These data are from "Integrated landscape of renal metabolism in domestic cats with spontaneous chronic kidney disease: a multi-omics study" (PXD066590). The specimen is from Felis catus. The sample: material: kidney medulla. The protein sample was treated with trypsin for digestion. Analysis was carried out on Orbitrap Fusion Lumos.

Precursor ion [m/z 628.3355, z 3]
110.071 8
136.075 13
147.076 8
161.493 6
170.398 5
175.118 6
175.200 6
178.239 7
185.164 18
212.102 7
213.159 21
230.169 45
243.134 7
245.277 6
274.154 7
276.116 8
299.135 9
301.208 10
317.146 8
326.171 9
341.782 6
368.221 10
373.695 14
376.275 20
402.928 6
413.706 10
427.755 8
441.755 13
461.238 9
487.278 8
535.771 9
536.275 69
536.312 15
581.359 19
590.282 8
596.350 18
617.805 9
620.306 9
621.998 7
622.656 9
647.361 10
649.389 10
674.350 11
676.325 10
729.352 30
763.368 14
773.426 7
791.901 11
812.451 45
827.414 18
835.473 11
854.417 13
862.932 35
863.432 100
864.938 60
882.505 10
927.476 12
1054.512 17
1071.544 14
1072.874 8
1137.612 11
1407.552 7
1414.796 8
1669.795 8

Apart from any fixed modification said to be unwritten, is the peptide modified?
Yes. Modification list: a TMT 6/10/11-plex tag on the N-terminus, carbamidomethylation on C2, carbamidomethylation on C10 and a TMT 6/10/11-plex tag on K11.

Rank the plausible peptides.
(+229.16)-AC(+57.02)ERPLDYIC(+57.02)K(+229.16)
Reliability: confident

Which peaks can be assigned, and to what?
[(136.075, "Imm-Y"), (230.169, "tag ion"), (301.208, "b1+"), (326.171, "int PLD"), (373.695, "b4++"), (376.275, "y1+"), (413.706, "b5-NH3++"), (461.238, "b2+"), (536.275, "b7++"), (536.312, "y2+"), (590.282, "b3+"), (617.805, "b8++"), (622.656, "prec-NH3+++"), (647.361, "y8++"), (649.389, "y3+"), (674.350, "b9++"), (729.352, "b4-NH3+"), (791.901, "y10++"), (812.451, "y4+"), (927.476, "y5+"), (1054.512, "b7-NH3+"), (1071.544, "b7+"), (1137.612, "y7+")]

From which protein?
Mannose receptor C-type 1 (MRC1, A0ABI7XE34), residues 477 to 487.

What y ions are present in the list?
y1, y2, y3, y4, y5, y7, y8 and y10.